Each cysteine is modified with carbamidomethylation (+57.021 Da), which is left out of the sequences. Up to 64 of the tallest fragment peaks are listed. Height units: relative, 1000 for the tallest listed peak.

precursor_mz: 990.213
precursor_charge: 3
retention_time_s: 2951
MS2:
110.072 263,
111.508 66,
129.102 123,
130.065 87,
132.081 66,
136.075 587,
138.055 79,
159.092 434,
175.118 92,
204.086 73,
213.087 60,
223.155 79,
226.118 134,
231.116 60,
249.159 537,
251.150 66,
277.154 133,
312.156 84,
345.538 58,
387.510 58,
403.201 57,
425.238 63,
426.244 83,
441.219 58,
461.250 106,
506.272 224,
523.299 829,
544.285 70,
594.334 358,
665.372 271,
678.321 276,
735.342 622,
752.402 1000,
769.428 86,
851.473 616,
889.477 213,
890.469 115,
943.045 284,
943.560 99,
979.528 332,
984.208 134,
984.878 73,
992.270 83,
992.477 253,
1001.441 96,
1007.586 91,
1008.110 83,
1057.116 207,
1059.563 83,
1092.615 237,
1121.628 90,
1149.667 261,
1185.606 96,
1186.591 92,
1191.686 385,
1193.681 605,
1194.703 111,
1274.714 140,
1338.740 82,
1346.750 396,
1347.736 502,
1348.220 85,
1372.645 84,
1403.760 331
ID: YLGSYSGKVELRVLPDVLQVSAAPPGPR
ID confidence: 0.99
Modifications: none
Elemental formula: C135H218N36O39
Monoisotopic mass: 2967.6182 Da
Intensity explained: 59%
Organism: Homo sapiens
Residues the ladder does not order: Y1-L2, G3-S4, Y5-S6, G7-K8, L11-L14, P15-D16, P25-P27
Annotation:
752.402  y8
523.299  y5
851.473  y9
136.075  immonium Y
249.159  a2
1346.750  y26(2+)
1191.686  y12
594.334  y6
979.528  y10
1403.760  y14
943.045  y18(2+)
665.372  y7
1149.667  y22(2+)
1092.615  y11
506.272  y5-17
889.477  b16(2+)
1057.116  y20(2+)
1274.714  y24(2+)
984.208  precursor-18(3+)
277.154  b2
175.118  y1
1007.586  y19(2+)
312.156  internal PDV
426.244  y4
425.238  internal VLPD
213.087  internal PD
403.201  b4-18

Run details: Sample origin: Homo sapiens. Digested with trypsin. Frag. method: HCD.